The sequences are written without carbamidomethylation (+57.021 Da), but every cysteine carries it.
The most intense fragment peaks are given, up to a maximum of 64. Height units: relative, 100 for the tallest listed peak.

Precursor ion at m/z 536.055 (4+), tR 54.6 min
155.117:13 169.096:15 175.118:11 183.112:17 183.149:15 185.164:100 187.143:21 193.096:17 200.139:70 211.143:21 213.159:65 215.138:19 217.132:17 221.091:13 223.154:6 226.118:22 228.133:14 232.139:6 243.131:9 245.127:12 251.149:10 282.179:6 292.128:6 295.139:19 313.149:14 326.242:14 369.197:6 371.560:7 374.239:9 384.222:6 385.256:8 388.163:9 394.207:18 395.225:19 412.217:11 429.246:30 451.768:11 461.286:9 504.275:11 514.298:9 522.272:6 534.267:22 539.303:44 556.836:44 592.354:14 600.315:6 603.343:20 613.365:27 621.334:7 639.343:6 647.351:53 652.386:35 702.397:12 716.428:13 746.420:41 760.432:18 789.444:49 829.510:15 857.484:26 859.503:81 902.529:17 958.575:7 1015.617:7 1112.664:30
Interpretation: NLPAGSVVGYAPLIHIGLHGR
Confidence: 0.99
Chemical formula: C98H157N29O25
Share of listed intensity explained: 36%
Backbone bonds with an ion: 13 of 20
Observed mass: 2140.191 Da
Residues whose order the peaks leave open: N1-L2, P3-V7, G9-Y10, G17-L18
Identified fragments: {"175.118": "y1", "232.139": "y2", "369.197": "y3", "539.303": "y5", "652.386": "y6", "789.444": "y7", "395.225": "y7++", "902.529": "y8", "451.768": "y8++", "1015.617": "y9", "1112.664": "y10", "556.836": "y10++", "371.560": "y10+++", "592.354": "y11++", "702.397": "y13++", "228.133": "b2", "639.343": "b7", "621.334": "b7-H2O", "200.139": "a2", "226.118": "int PAG", "282.179": "int LPA", "292.128": "int GYA", "313.149": "int PAGS", "412.217": "int PAGSV", "461.286": "int PLIH"}
Apparently also in the isolation window: LVLVLCNLK, charge 2, m/z 536.33; its peaks: b2 213.159, b3 326.242, y3 374.239, y4 534.267, y5 647.351, y6 746.420, y7 859.503, y8 958.575

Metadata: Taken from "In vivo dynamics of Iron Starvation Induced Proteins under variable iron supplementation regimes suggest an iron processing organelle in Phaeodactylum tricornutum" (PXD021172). Source organism: Phaeodactylum tricornutum. Sample details: material: cells. enzyme=trypsin. Instrument of acquisition: Q Exactive Plus.